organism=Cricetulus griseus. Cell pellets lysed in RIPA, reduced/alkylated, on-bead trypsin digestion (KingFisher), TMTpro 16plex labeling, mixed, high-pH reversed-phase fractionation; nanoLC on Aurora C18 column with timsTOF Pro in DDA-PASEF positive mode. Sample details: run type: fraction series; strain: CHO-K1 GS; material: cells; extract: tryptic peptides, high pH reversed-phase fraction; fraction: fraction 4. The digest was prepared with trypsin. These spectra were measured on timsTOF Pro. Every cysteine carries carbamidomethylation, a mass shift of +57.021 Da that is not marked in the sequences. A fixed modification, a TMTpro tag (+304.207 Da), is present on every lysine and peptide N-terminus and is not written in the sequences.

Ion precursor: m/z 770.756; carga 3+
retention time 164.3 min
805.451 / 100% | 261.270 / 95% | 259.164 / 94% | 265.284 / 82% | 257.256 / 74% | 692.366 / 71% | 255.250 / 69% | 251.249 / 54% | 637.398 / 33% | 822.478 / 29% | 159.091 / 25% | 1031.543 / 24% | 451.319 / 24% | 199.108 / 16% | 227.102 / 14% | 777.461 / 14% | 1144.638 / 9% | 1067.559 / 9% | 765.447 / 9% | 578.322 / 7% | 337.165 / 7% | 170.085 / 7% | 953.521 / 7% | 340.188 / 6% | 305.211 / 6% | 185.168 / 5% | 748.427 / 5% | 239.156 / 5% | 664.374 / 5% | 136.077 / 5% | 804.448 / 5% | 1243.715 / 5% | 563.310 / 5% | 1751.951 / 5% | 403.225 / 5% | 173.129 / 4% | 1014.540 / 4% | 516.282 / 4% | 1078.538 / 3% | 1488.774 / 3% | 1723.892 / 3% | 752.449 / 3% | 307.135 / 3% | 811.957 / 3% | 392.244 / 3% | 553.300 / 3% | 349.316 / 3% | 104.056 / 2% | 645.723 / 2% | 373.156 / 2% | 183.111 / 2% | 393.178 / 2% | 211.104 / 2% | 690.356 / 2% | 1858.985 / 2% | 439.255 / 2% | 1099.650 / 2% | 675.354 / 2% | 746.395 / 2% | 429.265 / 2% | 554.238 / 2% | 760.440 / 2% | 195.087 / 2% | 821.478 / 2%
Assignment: SWNIPELVNMGQWK, confident
Mods: only the fixed ones | Bond coverage: 12 of 13 | Peptide ends: one end was not made by the enzyme | Order not shown by the fragments: P5-E6
Labelled peaks:
159.09: imm. W
305.21: whole tag
340.19: IPE internal
392.24: b1
403.23: y4-17^2
439.26: PELV internal
451.32: y1
553.30: PELVN internal
578.32: b2
637.40: y2
664.37: a3
692.37: b3
748.43: y3-17
765.45: y3
777.46: a4
805.45: b4
822.48: y4
953.52: y5
1031.54: b6
1067.56: y6
1144.64: b7
1243.72: b8
1488.77: b10